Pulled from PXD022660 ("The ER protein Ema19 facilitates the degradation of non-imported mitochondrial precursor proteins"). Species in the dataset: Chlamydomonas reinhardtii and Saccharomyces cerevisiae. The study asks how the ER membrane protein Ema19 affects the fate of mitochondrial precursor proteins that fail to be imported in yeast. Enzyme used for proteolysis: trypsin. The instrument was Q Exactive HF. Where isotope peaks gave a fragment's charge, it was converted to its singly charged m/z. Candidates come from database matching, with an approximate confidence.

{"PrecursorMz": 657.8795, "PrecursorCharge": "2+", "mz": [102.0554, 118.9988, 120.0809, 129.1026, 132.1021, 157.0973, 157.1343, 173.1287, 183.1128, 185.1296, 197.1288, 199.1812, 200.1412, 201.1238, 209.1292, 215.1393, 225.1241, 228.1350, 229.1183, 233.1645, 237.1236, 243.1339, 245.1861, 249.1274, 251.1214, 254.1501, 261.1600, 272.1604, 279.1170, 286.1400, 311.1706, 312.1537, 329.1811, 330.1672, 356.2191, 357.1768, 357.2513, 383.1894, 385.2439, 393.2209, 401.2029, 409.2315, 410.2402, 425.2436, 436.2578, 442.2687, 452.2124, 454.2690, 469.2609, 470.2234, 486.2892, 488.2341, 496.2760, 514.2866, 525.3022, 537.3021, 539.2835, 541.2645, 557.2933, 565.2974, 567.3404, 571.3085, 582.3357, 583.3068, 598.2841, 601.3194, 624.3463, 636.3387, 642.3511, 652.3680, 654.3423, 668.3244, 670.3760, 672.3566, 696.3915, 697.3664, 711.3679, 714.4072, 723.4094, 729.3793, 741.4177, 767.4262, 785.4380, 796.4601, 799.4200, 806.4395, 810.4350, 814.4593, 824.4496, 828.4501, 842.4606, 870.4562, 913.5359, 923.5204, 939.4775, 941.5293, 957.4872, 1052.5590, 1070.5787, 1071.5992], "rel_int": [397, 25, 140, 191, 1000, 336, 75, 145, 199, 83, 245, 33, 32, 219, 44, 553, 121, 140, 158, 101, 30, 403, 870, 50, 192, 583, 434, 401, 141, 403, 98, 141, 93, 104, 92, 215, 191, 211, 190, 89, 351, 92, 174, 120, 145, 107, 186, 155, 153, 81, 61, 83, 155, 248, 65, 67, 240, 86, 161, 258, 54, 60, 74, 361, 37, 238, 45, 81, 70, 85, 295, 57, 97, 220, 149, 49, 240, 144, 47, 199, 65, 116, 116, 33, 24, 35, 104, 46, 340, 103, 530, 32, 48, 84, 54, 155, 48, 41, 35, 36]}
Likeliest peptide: LSAIESLAGVEIL
Match probability: 0.99
Modifications: none
Calculated mass: 1313.7442 Da
Precursor mass error: +0.2 ppm
Matched intensity: 51%
Cleavages seen: 11 of 12
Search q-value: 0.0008
Precursor neutral mass: 1313.744 Da
Cleavage: one end was not made by the enzyme
Residues the ladder does not order: L1-S2
Ions assigned: {"132.1021": "y1", "245.1861": "y2", "254.1501": "b3-H2O", "842.4606": "b9", "286.1400": "GVE internal", "272.1604": "b3", "102.0554": "Imm-E", "583.3068": "b6-H2O", "401.2029": "SAIE internal", "824.4496": "b9-H2O", "514.2866": "b5", "601.3194": "b6", "201.1238": "b2", "357.1768": "AGVE internal", "183.1128": "b2-H2O", "357.2513": "a4", "385.2439": "b4", "941.5293": "b10", "496.2760": "b5-H2O", "696.3915": "b7-H2O", "173.1287": "a2", "714.4072": "b7", "312.1537": "IES-H2O internal", "228.1350": "AGV internal", "767.4262": "b8-H2O", "785.4380": "b8", "330.1672": "IES internal", "329.1811": "SLAG internal", "356.2191": "y3-H2O", "923.5204": "b10-H2O", "486.2892": "a5", "913.5359": "a10", "1052.5590": "b11-H2O", "1070.5787": "b11"}